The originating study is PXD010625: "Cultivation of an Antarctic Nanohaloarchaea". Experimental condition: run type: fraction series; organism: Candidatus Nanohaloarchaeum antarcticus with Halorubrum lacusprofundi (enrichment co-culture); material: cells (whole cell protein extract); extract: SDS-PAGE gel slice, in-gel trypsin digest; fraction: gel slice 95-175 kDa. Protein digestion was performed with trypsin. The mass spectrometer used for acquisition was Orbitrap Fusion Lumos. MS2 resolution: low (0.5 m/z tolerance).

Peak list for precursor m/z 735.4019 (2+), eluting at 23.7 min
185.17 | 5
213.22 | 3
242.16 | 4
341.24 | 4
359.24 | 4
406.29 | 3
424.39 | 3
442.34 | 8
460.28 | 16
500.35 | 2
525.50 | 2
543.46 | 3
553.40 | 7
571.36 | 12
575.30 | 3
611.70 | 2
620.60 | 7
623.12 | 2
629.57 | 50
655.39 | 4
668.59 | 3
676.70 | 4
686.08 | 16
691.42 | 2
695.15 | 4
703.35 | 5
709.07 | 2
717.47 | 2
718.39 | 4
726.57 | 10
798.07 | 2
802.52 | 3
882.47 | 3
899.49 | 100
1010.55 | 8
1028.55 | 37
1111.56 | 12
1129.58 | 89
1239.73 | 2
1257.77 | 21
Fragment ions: 185.17: a2, 213.22: b2, 341.24: b3, 424.39: b4-H2O, 442.34: b4, 460.28: y4, 543.46: a5, 553.40: b5-H2O, 571.36: b5, 575.30: y5, 629.57: y11++, 668.59: b6, 686.08: y12++, 703.35: y6, 726.57: prec-H2O++, 802.52: y7, 882.47: y8-NH3, 899.49: y8, 1010.55: b9, 1028.55: y9, 1111.56: y10-H2O, 1129.58: y10, 1239.73: y11-H2O, 1257.77: y11
Best match: VLKTEPVQDGVER
Reliability: 0.99
Other possibilities: none close
Error: +0.5 ppm
Neutral mass: 1468.789 Da
Residues the ladder does not order: G10-R13